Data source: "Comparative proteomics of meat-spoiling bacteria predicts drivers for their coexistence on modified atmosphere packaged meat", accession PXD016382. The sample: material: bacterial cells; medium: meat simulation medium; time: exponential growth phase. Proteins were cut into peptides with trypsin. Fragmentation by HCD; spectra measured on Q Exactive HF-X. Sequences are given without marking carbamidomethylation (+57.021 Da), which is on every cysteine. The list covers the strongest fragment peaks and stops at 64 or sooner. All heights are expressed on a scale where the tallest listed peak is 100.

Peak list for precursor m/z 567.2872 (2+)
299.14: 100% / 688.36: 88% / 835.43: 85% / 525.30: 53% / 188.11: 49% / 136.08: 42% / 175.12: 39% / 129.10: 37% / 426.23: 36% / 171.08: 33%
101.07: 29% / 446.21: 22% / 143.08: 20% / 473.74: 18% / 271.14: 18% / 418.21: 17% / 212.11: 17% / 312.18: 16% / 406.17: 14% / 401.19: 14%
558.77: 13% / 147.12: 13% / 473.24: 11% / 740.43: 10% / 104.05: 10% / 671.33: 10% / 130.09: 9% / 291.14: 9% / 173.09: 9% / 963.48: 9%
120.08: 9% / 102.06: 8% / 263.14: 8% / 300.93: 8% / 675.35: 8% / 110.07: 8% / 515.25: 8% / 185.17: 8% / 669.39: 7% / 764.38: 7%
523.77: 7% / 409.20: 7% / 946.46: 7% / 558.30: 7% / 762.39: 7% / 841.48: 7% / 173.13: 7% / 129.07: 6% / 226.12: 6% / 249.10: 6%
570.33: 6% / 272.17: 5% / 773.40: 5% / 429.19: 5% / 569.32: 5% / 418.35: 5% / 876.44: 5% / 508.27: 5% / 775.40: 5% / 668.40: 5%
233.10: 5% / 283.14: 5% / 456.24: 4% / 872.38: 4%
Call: [+26.0157]-SGQFYVNHR - 80% or anything else - 20%
Observed mass: 1132.560 Da
Ion assignments:
mz,ion
175.12,y1 +R
312.18,y2 +H
426.23,y3 +N
525.30,y4 +V
688.36,y5 +Y
835.43,y6 +F
171.08,b2 +[+26.0157]-SG
299.14,b3 +Q
446.21,b4 +F
409.20,y3-NH3
508.27,y4-NH3
671.33,y5-NH3
946.46,y7-NH3
473.74,y7-NH3^2+
429.19,b4-NH3
143.08,a2
271.14,a3
418.21,a4
558.77,precursor-NH3^2+
263.14,int. YV
101.07,immonium Q
110.07,immonium H
120.08,immonium F
136.08,immonium Y